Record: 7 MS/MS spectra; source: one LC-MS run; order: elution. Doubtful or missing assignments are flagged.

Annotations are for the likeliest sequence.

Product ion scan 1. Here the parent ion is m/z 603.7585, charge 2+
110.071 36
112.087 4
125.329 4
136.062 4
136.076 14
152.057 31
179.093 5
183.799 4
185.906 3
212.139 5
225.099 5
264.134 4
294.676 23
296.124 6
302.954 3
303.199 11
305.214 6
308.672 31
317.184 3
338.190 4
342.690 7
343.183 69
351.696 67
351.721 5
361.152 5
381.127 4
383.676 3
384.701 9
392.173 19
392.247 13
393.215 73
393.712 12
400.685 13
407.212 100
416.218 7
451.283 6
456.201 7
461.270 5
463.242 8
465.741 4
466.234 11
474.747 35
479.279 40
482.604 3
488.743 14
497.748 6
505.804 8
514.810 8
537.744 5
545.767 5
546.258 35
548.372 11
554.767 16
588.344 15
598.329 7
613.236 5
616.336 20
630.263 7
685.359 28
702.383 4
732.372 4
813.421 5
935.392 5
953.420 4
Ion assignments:
296.12: y2+
392.25: b1+
479.28: b2+
616.34: b3+
392.17: b4++
456.20: b5++
630.26: y5-H3PO4+
461.27: b2-H2O+
598.33: b3-H2O+
685.36: b4-H3PO4+
343.18: b4-H3PO4++
813.42: b5-H3PO4+
407.21: b5-H3PO4++
488.74: b6-H3PO4++
451.28: a2+
588.34: a3+
554.77: precursor-H3PO4++
225.10: internal SH
110.07: Imm-H
136.08: Imm-Y
305.21: tag ion
Proposed peptide: [TMTpro]-SSHS[Phospho]QYN
Match confidence: 99%
Modified residues: a TMTpro tag on the N-terminus and phosphorylation on S4
Formula: C41[13C]7H73N12[15N]2O20P
Bond coverage: 5 of 6
Source protein: Protein CDV3 homolog (CDV3, Q9UKY7)
Species: Homo sapiens
Neutral mass: 1205.502 Da

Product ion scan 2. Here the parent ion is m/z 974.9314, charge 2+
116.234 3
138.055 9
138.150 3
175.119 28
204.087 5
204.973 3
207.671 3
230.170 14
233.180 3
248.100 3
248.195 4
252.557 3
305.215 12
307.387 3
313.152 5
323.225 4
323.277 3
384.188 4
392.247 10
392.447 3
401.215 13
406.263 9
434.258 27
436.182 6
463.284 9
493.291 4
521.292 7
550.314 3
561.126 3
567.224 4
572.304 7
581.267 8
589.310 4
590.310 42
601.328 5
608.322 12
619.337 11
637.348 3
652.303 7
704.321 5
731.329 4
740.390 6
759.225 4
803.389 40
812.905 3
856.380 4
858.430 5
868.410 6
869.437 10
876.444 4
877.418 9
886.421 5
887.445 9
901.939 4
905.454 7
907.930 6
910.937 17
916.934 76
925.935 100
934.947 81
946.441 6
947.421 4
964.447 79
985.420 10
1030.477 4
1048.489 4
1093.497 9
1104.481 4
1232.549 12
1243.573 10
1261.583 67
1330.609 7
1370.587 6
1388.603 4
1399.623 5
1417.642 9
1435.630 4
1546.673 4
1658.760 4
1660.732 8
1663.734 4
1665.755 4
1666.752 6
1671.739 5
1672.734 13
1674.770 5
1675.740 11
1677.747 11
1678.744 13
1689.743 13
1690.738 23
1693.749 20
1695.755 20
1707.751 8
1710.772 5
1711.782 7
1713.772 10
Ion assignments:
175.12: y1+
581.27: y5+
652.30: y6+
964.45: y9+
1093.50: y10+
1261.58: y12+
434.26: b1+
521.29: b2+
856.38: b5+
985.42: b6+
436.18: y3-NH3+
946.44: y9-H2O+
947.42: y9-NH3+
1243.57: y12-H2O+
1330.61: y13-H3PO4+
1417.64: y14-H3PO4+
590.31: b3-H3PO4+
887.45: b6-H3PO4+
406.26: a1+
493.29: a2+
925.94: precursor-H3PO4++
313.15: internal PSQ
384.19: internal PSQA
305.22: tag ion
Proposed peptide: [TMTpro]-ESS[Phospho]PAEPSQAGAYDR
Match confidence: 99%
Modified residues: a TMTpro tag on the N-terminus and phosphorylation on S3
Formula: C72[13C]7H123N20[15N]2O33P
Bond coverage: 8 of 14
Source protein: Zinc finger protein 174 (ZNF174, Q15697)
Species: Homo sapiens
Neutral mass: 1947.848 Da

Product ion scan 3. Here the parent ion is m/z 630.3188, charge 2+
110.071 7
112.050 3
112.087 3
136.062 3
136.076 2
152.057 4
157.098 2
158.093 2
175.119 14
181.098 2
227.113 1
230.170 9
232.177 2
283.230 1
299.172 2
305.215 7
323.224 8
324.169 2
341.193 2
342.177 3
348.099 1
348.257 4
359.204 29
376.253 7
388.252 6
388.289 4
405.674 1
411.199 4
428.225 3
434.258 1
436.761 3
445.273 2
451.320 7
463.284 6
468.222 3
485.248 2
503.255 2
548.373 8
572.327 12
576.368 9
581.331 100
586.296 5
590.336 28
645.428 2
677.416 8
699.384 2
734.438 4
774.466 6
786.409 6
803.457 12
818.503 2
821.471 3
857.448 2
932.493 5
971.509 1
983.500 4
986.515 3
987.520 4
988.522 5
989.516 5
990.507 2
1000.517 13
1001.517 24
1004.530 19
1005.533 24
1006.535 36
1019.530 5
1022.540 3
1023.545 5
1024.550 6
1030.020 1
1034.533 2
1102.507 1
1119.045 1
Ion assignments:
175.12: y1+
359.20: y3+
376.25: b1+
463.28: b2+
576.37: b3+
677.42: b4+
734.44: b5+
158.09: y1-NH3+
341.19: y3-H2O+
342.18: y3-NH3+
428.23: y4-H3PO4+
485.25: y5-H3PO4+
586.30: y6-H3PO4+
699.38: y7-H3PO4+
786.41: y8-H3PO4+
445.27: b2-H2O+
803.46: b6-H3PO4+
348.26: a1+
548.37: a3+
581.33: precursor-H3PO4++
112.09: Imm-R-NH3
305.22: tag ion
Proposed peptide: [TMTpro]-ASLTGS[Phospho]PSR
Match confidence: 98%
Modified residues: a TMTpro tag on the N-terminus and phosphorylation on S6
Formula: C43[13C]7H88N13[15N]2O20P
Bond coverage: 7 of 8
Source protein: Uncharacterized protein DKFZp434B061 (Q9UF83)
Species: Homo sapiens
Neutral mass: 1258.623 Da

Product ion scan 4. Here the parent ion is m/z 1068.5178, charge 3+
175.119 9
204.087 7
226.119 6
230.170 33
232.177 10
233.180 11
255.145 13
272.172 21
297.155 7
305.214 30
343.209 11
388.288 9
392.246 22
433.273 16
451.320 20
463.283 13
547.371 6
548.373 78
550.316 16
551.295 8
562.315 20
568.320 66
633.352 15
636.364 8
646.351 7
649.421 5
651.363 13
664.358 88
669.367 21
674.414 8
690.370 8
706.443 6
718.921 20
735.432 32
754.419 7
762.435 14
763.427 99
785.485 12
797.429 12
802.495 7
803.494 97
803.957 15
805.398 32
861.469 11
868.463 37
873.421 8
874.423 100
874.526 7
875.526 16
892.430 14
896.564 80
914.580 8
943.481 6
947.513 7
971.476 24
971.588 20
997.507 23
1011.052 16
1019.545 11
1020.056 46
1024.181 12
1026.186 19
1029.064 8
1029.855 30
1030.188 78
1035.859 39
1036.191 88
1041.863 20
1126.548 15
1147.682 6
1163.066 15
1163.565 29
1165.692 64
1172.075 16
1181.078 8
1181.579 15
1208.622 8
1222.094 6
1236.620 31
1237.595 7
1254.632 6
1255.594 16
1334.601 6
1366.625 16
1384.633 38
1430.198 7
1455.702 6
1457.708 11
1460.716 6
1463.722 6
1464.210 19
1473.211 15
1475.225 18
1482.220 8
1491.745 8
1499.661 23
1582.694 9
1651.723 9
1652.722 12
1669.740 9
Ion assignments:
175.12: y1+
272.17: y2+
343.21: y3+
568.32: y5+
669.37: y6+
797.43: y7+
868.46: y8+
997.51: y9+
1126.55: y10+
1255.59: y11+
1384.63: y12+
1499.66: y13+
392.25: b1+
463.28: b2+
550.32: b3+
664.36: b4+
763.43: b5+
947.51: b7+
718.92: b9++
762.44: b10++
255.15: y2-NH3+
551.30: y5-NH3+
651.36: y6-H2O+
1366.63: y12-H2O+
1582.69: y14-H3PO4+
1669.74: y15-H3PO4+
1172.08: y19-H3PO4++
646.35: b4-H2O+
803.96: b11-H3PO4++
861.47: b12-H3PO4++
636.36: a4+
735.43: a5+
1035.86: precursor-H3PO4+++
297.16: internal PQA
674.41: internal PSGK[TMTpro]
305.21: tag ion
1036.19: precursor-H3PO4+++ iso1
Proposed peptide: [TMTpro]-SASNVPSGK[TMTpro]ST[Phospho]DEEEEAQTPQAPR
Match confidence: 85%
Other candidates: [TMTpro]-SASNVPSGK[TMTpro]S[Phospho]TDEEEEAQTPQAPR (prob. 10%)
These differ only in where the modification sits.
Modified residues: a TMTpro tag on the N-terminus, a TMTpro tag on K9 and phosphorylation on T11
Formula: C117[13C]14H214N33[15N]4O53P
Bond coverage: 20 of 23
Source protein: REST corepressor 3 (RCOR3, Q9P2K3)
Species: Homo sapiens
Neutral mass: 3202.532 Da

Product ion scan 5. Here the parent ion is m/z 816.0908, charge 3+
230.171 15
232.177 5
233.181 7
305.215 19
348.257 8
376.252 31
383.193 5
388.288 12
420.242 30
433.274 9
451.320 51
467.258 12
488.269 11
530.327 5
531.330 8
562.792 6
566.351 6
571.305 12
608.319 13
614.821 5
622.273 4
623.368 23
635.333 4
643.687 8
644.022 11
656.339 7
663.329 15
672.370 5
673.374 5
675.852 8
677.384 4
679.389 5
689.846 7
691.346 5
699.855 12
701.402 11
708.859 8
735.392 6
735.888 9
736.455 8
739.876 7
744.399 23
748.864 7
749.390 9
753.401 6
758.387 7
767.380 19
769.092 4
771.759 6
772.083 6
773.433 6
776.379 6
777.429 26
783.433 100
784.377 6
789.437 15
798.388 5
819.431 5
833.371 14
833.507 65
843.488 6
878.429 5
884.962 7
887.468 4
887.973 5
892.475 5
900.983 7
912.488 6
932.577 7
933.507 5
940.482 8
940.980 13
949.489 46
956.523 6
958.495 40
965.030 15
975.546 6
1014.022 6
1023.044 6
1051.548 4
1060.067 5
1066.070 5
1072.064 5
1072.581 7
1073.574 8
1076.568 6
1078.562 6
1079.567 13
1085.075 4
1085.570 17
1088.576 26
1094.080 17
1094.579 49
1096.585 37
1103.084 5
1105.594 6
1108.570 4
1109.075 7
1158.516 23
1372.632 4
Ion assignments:
451.32: y1+
566.35: y2+
623.37: y3+
736.46: y4+
833.51: y5+
932.58: y6+
892.48: y13++
1014.02: y16++
420.24: b1+
663.33: b4+
819.43: b5+
488.27: b6++
1072.58: b7+
843.49: y13-H3PO4++
965.03: y16-H3PO4++
958.50: b6-NH3+
571.31: b8-H3PO4++
614.82: b9-H3PO4++
708.86: b11-H3PO4++
758.39: b12-H3PO4++
798.39: b12-H2O++
949.49: b16-H3PO4++
635.33: a4+
783.43: precursor-H3PO4+++
383.19: internal PLGD
305.22: tag ion
Proposed peptide: [TMTpro]-DGGERRPS[Phospho]STSVPLGDK[TMTpro]
Match confidence: 80%
Other candidates: [TMTpro]-DGGERRPSS[Phospho]TSVPLGDK[TMTpro] (prob. 10%)
These differ only in where the modification sits.
Source protein: Nuclear distribution protein nudE homolog 1 (NDE1, Q9NXR1)
Species: Homo sapiens
Neutral mass: 2445.251 Da

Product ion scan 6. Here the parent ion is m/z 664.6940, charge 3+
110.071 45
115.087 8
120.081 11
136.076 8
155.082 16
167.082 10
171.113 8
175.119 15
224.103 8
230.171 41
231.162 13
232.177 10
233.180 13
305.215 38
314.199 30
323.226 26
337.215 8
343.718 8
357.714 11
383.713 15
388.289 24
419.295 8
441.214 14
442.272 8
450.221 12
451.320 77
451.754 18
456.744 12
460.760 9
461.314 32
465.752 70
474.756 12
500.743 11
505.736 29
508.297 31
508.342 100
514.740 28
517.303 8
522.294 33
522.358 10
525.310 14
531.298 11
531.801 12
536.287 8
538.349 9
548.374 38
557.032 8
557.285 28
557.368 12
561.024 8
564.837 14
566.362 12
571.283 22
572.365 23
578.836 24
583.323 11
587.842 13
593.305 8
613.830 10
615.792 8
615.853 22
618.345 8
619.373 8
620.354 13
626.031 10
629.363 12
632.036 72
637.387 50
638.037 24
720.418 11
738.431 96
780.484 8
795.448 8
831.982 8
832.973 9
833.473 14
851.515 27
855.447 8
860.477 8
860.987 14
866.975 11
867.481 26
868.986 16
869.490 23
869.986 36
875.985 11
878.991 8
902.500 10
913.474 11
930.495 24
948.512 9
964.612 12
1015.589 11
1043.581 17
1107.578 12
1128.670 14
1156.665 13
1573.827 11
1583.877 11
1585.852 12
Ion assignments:
451.32: y1+
508.34: y2+
637.39: y3+
738.43: y4+
851.52: y5+
964.61: y6+
461.31: b1+
231.16: b1++
450.22: b5++
514.74: b6++
571.28: b7++
619.37: y3-H2O+
620.35: y3-NH3+
720.42: y4-H2O+
314.20: b3-H3PO4++
357.71: b4-H3PO4++
441.21: b5-H2O++
930.50: b6-H3PO4+
465.75: b6-H3PO4++
505.74: b6-H2O++
1043.58: b7-H3PO4+
522.29: b7-H3PO4++
1156.67: b8-H3PO4+
578.84: b8-H3PO4++
629.36: b9-H3PO4++
632.04: precursor-H3PO4+++
305.22: tag ion
Proposed peptide: [TMTpro]-RPS[Phospho]SSEIITEGK[TMTpro]
Match confidence: 90%
Other candidates: [TMTpro]-RPSS[Phospho]SEIITEGK[TMTpro] (prob. 5%)
These differ only in where the modification sits.
Modified residues: a TMTpro tag on the N-terminus, phosphorylation on S3 and a TMTpro tag on K12
Formula: C70[13C]14H145N18[15N]4O30P
Bond coverage: 8 of 11
Source protein: Sentrin-specific protease 7 (SENP7, Q9BQF6)
Species: Homo sapiens
Neutral mass: 1991.060 Da

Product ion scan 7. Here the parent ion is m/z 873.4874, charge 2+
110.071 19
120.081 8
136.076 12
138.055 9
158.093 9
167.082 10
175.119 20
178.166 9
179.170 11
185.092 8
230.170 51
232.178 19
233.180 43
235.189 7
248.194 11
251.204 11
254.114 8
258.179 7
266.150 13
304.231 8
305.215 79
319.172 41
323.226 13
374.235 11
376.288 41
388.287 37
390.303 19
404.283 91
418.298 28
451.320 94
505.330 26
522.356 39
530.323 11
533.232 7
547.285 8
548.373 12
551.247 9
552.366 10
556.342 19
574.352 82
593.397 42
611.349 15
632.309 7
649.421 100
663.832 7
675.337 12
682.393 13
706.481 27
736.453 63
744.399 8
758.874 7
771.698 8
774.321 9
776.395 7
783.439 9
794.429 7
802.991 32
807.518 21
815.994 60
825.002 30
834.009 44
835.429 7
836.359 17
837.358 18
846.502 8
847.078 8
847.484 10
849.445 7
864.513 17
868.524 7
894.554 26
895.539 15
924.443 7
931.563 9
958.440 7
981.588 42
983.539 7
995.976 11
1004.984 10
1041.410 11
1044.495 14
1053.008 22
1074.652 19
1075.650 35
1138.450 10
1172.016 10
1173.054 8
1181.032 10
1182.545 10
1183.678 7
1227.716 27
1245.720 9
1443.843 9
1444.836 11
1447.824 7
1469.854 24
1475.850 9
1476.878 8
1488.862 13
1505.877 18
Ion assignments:
451.32: y1+
552.37: y2+
649.42: y3+
736.45: y4+
864.51: y5+
1074.65: y7+
404.28: b1+
505.33: b2+
846.50: y5-H2O+
847.48: y5-NH3+
574.35: b3-H3PO4+
376.29: a1+
305.22: tag ion
Proposed peptide: [TMTpro]-VTS[Phospho]PLQSPTK[TMTpro]
Match confidence: 99%
Modified residues: a TMTpro tag on the N-terminus, phosphorylation on S3 and a TMTpro tag on K10
Formula: C62[13C]14H131N14[15N]4O25P
Bond coverage: 8 of 9
Source protein: Pleckstrin homology domain-containing family A member 7 (PLEKHA7, Q6IQ23)
Species: Homo sapiens
Neutral mass: 1744.960 Da

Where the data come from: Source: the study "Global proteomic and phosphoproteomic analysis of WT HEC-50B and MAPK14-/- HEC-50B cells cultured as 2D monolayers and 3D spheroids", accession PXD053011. The origin of the sample is Homo sapiens. Recorded for this sample: strain: HEC-50B; material: cells; time: 12 days culture; extract: phosphopeptides (Fe-NTA enrichment); mixed conditions: wild type and MAPK14 knockout, 2D monolayer and 3D spheroid; fraction: 2. Protease used: trypsin. Acquisition details: instrument Orbitrap Exploris 480, fragmentation HCD.